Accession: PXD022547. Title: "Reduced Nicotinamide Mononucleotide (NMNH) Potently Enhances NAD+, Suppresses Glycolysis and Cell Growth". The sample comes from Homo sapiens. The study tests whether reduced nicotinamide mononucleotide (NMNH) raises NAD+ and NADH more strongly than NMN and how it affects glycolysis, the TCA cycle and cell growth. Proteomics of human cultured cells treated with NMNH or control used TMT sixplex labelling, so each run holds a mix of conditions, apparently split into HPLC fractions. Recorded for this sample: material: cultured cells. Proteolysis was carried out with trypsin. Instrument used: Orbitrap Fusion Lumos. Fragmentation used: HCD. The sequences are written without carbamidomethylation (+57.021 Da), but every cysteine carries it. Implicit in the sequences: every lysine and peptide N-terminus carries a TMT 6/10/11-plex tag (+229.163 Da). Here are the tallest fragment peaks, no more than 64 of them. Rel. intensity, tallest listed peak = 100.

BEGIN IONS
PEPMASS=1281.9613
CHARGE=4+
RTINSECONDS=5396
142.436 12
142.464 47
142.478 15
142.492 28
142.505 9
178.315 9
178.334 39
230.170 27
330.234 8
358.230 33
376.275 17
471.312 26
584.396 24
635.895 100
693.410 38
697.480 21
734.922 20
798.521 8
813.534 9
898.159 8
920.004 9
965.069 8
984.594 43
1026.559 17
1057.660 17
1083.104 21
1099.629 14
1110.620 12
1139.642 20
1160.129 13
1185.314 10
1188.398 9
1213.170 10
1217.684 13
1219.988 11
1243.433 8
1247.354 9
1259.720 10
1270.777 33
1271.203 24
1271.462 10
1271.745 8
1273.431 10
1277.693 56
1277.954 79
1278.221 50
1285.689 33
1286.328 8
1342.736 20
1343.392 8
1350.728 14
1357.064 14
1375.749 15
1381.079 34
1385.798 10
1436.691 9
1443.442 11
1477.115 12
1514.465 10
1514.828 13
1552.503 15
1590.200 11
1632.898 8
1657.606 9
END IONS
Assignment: QLLLTADDRVNPCIGGVILFHETLYQKADDGRPFPQVIK (confidence 0.99)
Chemical formula: C224[13C]12H378N57[15N]3O64S
Monoisotopic mass: 5123.8203 Da
Precursor error: -0.8 ppm
Intensity explained: 64%
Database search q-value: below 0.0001
Protein match: Fructose-bisphosphate aldolase A (ALDOA, P04075)
Position in protein: 61-99
Protein's organism: Homo sapiens
Stretches of unproven order: A6-D7, R9-N11, P12-I14, G15-V17, H21-E22, T23-L24, Y25-Q26, A28-D29, G31-R32, P33-F34, P35-I38
Peak identities:
376.28,y1
813.53,y5
1057.66,y7
1270.78,y9
635.90,y9++
1385.80,y10
693.41,y10++
965.07,y13++
1110.62,y15++
1217.68,y17++
1350.73,y19++
1342.74,y31+++
1381.08,y32+++
1514.47,y36+++
358.23,b1
471.31,b2
584.40,b3
697.48,b4
798.52,b5
984.59,b7
1099.63,b8
734.92,b11++
920.00,b14++
1026.56,b17++
1083.10,b18++
1139.64,b19++
1213.17,b20++
1185.31,b27+++
1247.35,b29+++
1285.69,b30+++
330.23,a1
1277.69,p-NH3++++
230.17,tag ion
1277.95,p-NH3++++ iso1